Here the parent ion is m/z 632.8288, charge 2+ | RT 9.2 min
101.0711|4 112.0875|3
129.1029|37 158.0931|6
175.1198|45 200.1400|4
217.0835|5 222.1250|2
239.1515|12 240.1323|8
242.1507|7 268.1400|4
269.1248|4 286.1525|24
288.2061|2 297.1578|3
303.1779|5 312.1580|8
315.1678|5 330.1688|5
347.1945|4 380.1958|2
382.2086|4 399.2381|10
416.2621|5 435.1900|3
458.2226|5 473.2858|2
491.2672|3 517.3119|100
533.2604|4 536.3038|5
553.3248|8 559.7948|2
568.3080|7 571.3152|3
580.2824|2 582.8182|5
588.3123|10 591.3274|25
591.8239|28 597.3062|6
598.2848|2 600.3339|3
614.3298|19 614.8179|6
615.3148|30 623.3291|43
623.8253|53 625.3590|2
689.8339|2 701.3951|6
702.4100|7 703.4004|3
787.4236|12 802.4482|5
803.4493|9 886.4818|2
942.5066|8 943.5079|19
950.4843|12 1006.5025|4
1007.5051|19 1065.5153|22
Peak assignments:
ion	m/z
y1 +R	175.12
y2 +Q	303.18
y3 +L	416.26
y4 +H	553.32
y6 +YA	787.42
y7 +Y	950.48
y8 +D	1065.52
y8++	533.26
y9++ +K	597.31
b2 +AK	200.14
b3 +D	315.17
y1-NH3	158.09
y2-NH3	286.15
y3-NH3	399.24
b3-H2O	297.16
precursor-H2O++	623.83
imm. Q	101.07
imm. R-NH3	112.09
Rank 1: AKDYYAHLQR
Chance of being right: 99%
Share of listed intensity explained: 32%; Bonds covered: 8 of 9; Source protein: Protein GrpE (grpE, A0A8S0VVF0); Protein's organism: Acididesulfobacillus acetoxydans; Precursor neutral mass: 1263.643 Da; Residues the ladder does not order: Y5-A6

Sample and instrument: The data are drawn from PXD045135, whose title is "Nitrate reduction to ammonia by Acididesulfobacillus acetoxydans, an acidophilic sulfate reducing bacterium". The origin of the sample is Acididesulfobacillus acetoxydans. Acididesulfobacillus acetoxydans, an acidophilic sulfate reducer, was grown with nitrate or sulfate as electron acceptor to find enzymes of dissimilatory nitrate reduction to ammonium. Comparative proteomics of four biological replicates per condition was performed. Recorded for this sample: strain: DSM 29876; material: cells; medium: anoxic basal medium with glycerol and yeast extract; time: mid-exponential phase; treatment: nitrate as electron acceptor (20 mM nitrate). Proteins were subjected to digestion with trypsin. Measured on Orbitrap Exploris 480 (HCD).